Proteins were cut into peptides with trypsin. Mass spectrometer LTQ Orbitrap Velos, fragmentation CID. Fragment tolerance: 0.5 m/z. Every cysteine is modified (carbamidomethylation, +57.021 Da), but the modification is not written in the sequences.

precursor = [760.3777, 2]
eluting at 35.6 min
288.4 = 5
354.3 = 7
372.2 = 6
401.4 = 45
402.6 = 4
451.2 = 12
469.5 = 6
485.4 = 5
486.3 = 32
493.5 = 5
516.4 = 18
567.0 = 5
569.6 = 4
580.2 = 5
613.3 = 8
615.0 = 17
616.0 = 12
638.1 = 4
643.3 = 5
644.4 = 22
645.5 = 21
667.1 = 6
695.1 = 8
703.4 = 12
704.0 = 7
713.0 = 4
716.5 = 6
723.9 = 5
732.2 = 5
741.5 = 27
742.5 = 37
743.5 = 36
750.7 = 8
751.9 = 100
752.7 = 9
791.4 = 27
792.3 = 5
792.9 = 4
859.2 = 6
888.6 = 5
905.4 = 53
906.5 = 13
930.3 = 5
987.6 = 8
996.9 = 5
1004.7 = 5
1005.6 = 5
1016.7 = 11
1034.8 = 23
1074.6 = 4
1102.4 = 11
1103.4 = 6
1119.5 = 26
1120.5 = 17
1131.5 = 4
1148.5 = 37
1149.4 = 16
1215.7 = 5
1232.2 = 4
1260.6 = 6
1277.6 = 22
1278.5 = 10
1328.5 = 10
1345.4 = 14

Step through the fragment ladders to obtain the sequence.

Charge 2+ and m/z 760.3777 put the neutral mass of the precursor at 1518.741 Da.

The y ions, taken from the C-terminus, build up from water plus a proton (19.018):
y2 288.4: +269.4 = possibly L/I + R (order not shown)
y3 401.4: +113.0 = L/I
y4 516.4: +115.0 = D
y5 644.4: +128.0 = K/Q
y6 791.4: +147.0 = F
y7 905.4: +114.0 = N
y8 1034.8: +129.4 = E
y9 1148.5: +113.7 = N
y10 1277.6: +129.1 = E
What remains between the final y ion and the whole peptide (MH+)? 242.1 = possibly E + L/I, or K/Q + N (order not shown)

Series: b; read from: N-terminus; start: a proton (1.007):
b ion 372.2: +371.2 = a gap, not read here
b ion 486.3: +114.1 = N
b ion 615.0: +128.7 = E
b ion 1119.5: +504.5 = a gap, not read here
b ion 1345.4: +225.9 = possibly E + P, or L/I + L/I (order not shown)
Taking water and the last b ion from MH+ leaves 156.3 = R

Given the precursor mass, the b ion at 1345.4 and the y ion at 288.4 break bonds that are 113.0 apart: L/I

The steps fix <gap 242.1>ENENF(K/Q)DLLR, where a mass stands for residues that they leave open. Mass does not tell L from I, so L stands for either.

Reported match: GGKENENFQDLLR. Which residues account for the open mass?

242.1 = GGK (calculated 242.138)
The whole peptide comes to 1518.743 Da, against 1518.741 measured.

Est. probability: 0.99
Peak labels:
ion	m/z
y2	288.4
b4-18	354.3
b4	372.2
y3	401.4
b5	486.3
y4	516.4
b6	615.0
y5	644.4
y11^2	703.4
y6	791.4
y6 13C	792.3
b8-17	859.2
y7	905.4
y7 13C	906.5
b9-17	987.6
y8	1034.8
b10-17	1102.4
b10-17 13C	1103.4
b10	1119.5
b10 13C	1120.5
y9-17	1131.5
y9	1148.5
y9 13C	1149.4
y10-17	1260.6
y10	1277.6
y10 13C	1278.5
b12	1345.4